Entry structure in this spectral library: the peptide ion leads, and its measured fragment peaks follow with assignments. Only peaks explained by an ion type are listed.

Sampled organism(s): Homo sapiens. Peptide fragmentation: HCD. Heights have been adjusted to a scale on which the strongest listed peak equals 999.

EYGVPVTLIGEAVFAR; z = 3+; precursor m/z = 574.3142
* (120.081 366) Imm-F
* (136.076 33) Imm-Y
* (169.133 105) int(VP-CO)
* (173.129 64) int(VT-CO)
* (175.119 126) y(1)
* (187.072 39) int(GE)
* (187.144 23) int(TL-CO)
* (197.128 94) int(VP)
* (199.180 94) int(LI-CO)
* (201.123 66) int(VT)
* (215.139 22) int(TL)
* (227.177 27) int(LI)
* (229.129 22) y(2)-NH3
* (246.156 22) y(2)
* (254.149 27) int(GVP)
* (258.108 41) int(GEA)
* (265.118 86) a(2)
* (275.102 93) b(2)-H2O
* (280.165 254) int(PVT-H2O)
* (298.177 156) int(PVT)
* (350.135 22) b(3)
* (376.196 34) y(3)-NH3
* (393.218 158) y(3)
* (411.260 102) int(PVTL)
* (431.193 98) b(4)-H2O
* (449.201 94) b(4)
* (492.290 135) y(4)
* (546.260 21) b(5)
* (563.332 284) y(5)
* (692.372 163) y(6)
* (728.359 38) b(7)-H2O
* (731.388 22) y(7)-H2O
* (746.373 62) b(7)
* (749.393 999) y(7)
* (859.448 40) b(8)
* (862.478 256) y(8)
* (958.521 34) y(9)-NH3
* (975.550 29) y(9)
* (1076.606 79) y(10)
How sure: 99%